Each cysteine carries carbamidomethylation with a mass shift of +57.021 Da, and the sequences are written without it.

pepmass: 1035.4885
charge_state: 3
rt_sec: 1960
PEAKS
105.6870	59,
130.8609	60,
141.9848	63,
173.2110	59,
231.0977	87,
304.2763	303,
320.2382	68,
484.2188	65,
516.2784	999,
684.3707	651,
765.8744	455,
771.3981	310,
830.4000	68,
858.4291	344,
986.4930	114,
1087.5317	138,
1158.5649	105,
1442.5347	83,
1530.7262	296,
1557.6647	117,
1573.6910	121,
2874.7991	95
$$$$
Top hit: TELKTEIKEEEDQPSTSATQSSPAPGQSK as its M+1 isotope [45%]; or TELKTEIKEEEDQ[Deamidated]PSTSATQSSPAPGQSK [45%]
The extra dalton could be deamidation or an isotope peak.
Source protein: Histone acetyltransferase p300 (EP300, Q09472)
Organism: Homo sapiens
What each peak is (first sequence):
ion	m/z
y5	516.2784
y7	684.3707
y8	771.3981
y9	858.4291
y10	986.4930
y11	1087.5317
y12	1158.5649
y16	1530.7262
y16 2+	765.8744
b2	231.0977

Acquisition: Taxon: Homo sapiens. Sample details: strain: U2OS; material: cells; method: Q Exactive HF. Peptide fragmentation: HCD.